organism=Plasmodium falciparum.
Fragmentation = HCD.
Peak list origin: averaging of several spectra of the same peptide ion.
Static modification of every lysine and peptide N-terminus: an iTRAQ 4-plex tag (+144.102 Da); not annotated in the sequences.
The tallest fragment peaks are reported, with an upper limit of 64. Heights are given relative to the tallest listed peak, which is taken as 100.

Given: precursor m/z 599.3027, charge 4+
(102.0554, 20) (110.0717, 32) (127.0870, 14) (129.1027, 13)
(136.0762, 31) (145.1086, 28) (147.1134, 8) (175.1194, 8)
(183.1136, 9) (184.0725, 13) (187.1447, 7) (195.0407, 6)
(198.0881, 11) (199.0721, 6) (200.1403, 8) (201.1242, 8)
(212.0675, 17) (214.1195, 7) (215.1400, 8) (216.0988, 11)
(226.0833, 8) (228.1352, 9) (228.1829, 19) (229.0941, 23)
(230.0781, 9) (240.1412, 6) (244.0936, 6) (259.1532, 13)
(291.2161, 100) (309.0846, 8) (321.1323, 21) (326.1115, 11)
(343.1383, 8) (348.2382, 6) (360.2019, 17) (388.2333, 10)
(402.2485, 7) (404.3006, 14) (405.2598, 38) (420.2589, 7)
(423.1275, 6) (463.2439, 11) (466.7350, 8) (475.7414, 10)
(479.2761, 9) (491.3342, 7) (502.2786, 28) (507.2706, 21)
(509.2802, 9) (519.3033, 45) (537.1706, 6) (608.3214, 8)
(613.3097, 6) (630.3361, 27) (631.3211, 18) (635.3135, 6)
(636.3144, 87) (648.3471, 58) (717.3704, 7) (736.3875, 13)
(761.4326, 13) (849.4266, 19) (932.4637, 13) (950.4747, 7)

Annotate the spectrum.
291.2161 y1; 405.2598 y2; 519.3033 y3; 648.3471 y4; 761.4326 y5; 259.1532 b1; 360.2019 b2; 507.2706 b3; 636.3144 b4; 849.4266 b6; 950.4747 b7; 388.2333 y2-NH3; 502.2786 y3-NH3; 630.3361 y4-H2O; 631.3211 y4-NH3; 717.3704 b5-H2O; 932.4637 b7-H2O; 479.2761 a3; 608.3214 a4; 187.1447 internal TL-CO; 198.0881 internal NT-H2O; 200.1403 internal LN-CO; 214.1195 internal VN; 215.1400 internal TL; 216.0988 internal NT; 226.0833 internal EN-H2O; 228.1352 internal LN; 229.0941 internal NN; 244.0936 internal EN; 343.1383 internal NNN; 102.0554 immonium E; 145.1086 tag ion

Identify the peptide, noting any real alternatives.
NTFEVNTLNNNNNIENNK
Chance of being right: 0.99